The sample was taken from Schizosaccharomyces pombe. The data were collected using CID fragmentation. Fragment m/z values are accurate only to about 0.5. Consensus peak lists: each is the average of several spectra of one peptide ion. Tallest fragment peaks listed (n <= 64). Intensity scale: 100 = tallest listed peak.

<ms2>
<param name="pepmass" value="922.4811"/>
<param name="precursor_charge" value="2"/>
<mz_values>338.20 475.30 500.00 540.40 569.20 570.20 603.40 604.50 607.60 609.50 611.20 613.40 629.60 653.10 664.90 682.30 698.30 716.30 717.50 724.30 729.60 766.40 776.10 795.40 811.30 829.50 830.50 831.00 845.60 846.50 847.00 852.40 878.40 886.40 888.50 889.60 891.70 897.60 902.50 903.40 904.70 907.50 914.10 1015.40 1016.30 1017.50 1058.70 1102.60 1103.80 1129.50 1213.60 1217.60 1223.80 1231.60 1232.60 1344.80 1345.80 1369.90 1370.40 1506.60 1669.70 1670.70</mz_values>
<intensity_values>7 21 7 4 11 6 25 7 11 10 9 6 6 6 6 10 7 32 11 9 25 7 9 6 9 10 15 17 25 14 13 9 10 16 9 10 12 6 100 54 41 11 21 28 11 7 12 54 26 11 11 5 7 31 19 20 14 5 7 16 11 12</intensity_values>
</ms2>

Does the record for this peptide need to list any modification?
No reportable modification.

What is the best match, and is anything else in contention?
ALSDILESIGELQHYR
ID confidence: near certain, 99%

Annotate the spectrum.
338.20 is y2, 475.30 is y3, 603.40 is y4, 716.30 is y5, 845.60 is y6, 902.50 is y7, 1015.40 is y8, 1102.60 is y9, 1231.60 is y10, 1344.80 is y11, 729.60 is y12^2, 830.50 is y14^2, 613.40 is b6, 829.50 is b8, 1369.90 is b13, 1506.60 is b14, 1669.70 is b15, 698.30 is y5-H2O, 724.30 is b7-H2O, 1223.80 is b12-H2O, 604.50 is y4 M+1, 846.50 is y6 M+1, 903.40 is y7 M+1, 1016.30 is y8 M+1, 1232.60 is y10 M+1, 1345.80 is y11 M+1, 1670.70 is b15 M+1

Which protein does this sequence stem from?
Probable oligoribonuclease (rex2, O94626), residues 232 to 247.

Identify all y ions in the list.
y2, y3, y4, y5, y6, y7, y8, y9, y10, y11, y12 and y14.

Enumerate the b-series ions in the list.
b6, b8, b13, b14 and b15.

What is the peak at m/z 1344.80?
Assignment for m/z 1344.80: y11, i.e. the last 11 residues (LESIGELQHYR), charge 1+.